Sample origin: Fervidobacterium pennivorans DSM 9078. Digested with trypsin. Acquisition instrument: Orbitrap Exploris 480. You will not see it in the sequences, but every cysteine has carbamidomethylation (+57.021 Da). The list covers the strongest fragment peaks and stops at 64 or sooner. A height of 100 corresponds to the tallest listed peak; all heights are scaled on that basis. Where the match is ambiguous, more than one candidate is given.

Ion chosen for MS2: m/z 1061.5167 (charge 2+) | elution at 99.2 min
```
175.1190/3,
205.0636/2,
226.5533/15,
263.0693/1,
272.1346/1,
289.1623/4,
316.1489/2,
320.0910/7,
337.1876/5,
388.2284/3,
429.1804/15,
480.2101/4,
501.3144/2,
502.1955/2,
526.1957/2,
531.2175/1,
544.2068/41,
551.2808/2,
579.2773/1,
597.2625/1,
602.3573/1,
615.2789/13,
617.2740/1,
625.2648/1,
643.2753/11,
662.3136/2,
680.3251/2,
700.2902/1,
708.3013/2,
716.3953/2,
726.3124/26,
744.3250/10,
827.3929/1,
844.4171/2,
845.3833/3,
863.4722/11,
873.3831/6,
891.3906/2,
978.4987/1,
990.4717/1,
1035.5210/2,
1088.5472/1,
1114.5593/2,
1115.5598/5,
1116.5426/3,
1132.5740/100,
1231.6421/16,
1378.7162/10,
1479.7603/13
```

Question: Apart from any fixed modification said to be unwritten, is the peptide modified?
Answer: Yes, list cyclisation to pyroglutamate on the N-terminus and oxidation on M4.

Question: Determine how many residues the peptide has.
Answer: 19 residues long.

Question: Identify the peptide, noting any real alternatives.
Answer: [Gln->pyro-Glu]-QLGM[Oxidation]DVTFVPGDFNTLVNR
Confidence in the match: 0.99
Alternative assignments: -

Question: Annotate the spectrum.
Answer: 1132.5740 = y10; 544.2068 = b5; 726.3124 = b7-H2O; 1231.6421 = y11; 429.1804 = b4; 1479.7603 = y13; 615.2789 = a6; 863.4722 = y7; 643.2753 = b6; 744.3250 = b7; 1378.7162 = y12; 320.0910 = internal GM[Oxidation]D; 873.3831 = b8-H2O; 289.1623 = y2; 480.2101 = b5-CH4SO; 175.1190 = y1; 388.2284 = y3; 1114.5593 = y10-H2O; 680.3251 = b7-CH4SO; 1035.5210 = y9; 526.1957 = b5-H2O; 501.3144 = y4; 891.3906 = b8; 205.0636 = internal GM[Oxidation]; 316.1489 = internal DVT; 978.4987 = y8; 263.0693 = internal M[Oxidation]D; 602.3573 = y5; 579.2773 = b6-CH4SO; 272.1346 = y2-NH3; 625.2648 = b6-H2O; 531.2175 = internal PGDFN; 827.3929 = b8-CH4SO